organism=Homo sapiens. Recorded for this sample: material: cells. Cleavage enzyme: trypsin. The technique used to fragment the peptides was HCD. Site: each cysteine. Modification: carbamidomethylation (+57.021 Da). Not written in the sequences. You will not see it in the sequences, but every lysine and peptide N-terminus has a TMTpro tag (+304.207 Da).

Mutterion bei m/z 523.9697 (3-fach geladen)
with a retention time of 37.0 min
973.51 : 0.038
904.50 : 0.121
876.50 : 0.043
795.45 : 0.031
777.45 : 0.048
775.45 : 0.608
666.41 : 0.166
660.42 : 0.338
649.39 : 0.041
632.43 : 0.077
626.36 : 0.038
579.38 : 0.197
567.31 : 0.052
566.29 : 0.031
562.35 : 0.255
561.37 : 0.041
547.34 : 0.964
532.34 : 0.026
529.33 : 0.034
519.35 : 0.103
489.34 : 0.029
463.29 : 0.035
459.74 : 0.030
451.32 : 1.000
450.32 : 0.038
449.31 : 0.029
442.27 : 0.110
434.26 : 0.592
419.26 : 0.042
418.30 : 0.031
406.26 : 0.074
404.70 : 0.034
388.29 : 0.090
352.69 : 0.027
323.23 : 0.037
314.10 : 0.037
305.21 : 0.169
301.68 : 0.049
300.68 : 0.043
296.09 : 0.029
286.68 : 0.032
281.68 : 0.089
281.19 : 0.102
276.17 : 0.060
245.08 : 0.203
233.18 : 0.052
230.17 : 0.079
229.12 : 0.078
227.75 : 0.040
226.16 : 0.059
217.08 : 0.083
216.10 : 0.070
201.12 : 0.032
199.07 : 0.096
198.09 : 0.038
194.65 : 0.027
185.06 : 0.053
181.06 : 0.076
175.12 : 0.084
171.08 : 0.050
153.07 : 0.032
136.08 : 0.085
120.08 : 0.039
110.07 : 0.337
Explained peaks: y1 (451.32); y1^2+ (226.16); y2 (579.38); y3 (666.41); y4 (795.45); b1 (434.26); b2 (547.34); b3 (660.42); b4 (775.45); b5 (904.50); y2-H2O (561.37); y2-NH3 (562.35); y2-NH3^2+ (281.68); y3-NH3 (649.39); y4-H2O (777.45); b2-H2O (529.33); b6-H2O (973.51); a1 (406.26); a2 (519.35); a3 (632.43); a5 (876.50); int(SQ-H2O) (198.09); int(ES-H2O) (199.07); int(LD-CO) (201.12); int(SQ) (216.10); int(ES) (217.08); int(LD) (229.12); int(DE) (245.08); intact tag (305.21)
Best match: ELLDESQK
Certainty: almost certain
Elemental formula: C56[13C]14H118N12[15N]4O23
Precursor error: -2.2 ppm
Intensity explained: 74%